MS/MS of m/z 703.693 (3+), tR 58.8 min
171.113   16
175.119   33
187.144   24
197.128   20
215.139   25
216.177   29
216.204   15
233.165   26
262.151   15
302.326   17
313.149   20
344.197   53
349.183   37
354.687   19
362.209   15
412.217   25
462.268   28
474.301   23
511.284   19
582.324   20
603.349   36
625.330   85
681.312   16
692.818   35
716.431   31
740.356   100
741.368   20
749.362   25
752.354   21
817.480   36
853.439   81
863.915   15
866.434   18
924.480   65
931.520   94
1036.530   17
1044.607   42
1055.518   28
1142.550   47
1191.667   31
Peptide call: VAPSQVVNTASMALDYLSSR
Confidence in the match: near certain
Other contenders: none found
Modified residues: none; Chemical formula: C90H149N25O31S; Intensity explained: 47%
What each peak is:
740.356: y6
625.330: y5
853.439: y7
924.480: y8
1142.550: y10
349.183: y3
175.119: y1
1055.518: y9
462.268: y4
412.217: int PSQV
313.149: int PSQ
582.324: b6
511.284: int PSQVV
171.113: b2
262.151: y2

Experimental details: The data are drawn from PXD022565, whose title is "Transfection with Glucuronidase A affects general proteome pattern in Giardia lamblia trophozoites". The sample originates from Giardia duodenalis assemblage B. Sample conditions: strain: WBC6; material: trophozoites; genotype: wild type (untransfected); medium: modified TYI-S-33. The sample was digested using trypsin. MS/MS on Q Exactive HF, fragmentation by HCD.